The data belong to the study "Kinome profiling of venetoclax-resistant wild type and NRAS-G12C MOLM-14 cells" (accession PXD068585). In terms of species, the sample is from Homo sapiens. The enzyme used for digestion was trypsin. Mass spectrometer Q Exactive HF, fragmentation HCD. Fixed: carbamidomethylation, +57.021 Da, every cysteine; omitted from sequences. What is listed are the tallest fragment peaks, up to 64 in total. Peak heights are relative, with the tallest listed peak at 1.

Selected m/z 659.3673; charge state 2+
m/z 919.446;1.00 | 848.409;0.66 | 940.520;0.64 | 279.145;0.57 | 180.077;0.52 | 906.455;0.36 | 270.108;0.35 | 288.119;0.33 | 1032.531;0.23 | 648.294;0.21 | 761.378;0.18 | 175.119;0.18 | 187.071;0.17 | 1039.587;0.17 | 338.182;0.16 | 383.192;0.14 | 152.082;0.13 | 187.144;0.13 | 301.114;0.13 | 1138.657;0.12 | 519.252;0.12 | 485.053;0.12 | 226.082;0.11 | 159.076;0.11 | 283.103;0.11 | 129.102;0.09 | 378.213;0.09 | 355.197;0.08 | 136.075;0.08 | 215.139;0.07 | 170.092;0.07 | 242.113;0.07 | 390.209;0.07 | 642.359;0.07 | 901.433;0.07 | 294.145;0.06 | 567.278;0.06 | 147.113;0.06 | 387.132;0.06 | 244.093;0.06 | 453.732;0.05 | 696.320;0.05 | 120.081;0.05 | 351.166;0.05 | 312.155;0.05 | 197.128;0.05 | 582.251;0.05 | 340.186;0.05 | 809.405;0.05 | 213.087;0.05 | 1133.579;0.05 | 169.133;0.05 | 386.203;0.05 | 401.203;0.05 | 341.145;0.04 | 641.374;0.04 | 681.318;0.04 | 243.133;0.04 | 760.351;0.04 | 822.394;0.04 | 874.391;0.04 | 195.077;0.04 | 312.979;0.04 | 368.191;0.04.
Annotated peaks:
a1 152.082
y1 175.119
b1 180.077
b2 279.145
int PNE 341.145
b6-NH3^2 351.166
b3 378.213
y8 940.520
y9 1039.587
y10 1138.657
Top candidate: [Acetyl]-HVVPNEVVVQR
Assignment confidence: 35%
Also possible: none
Observed mass: 1316.720 Da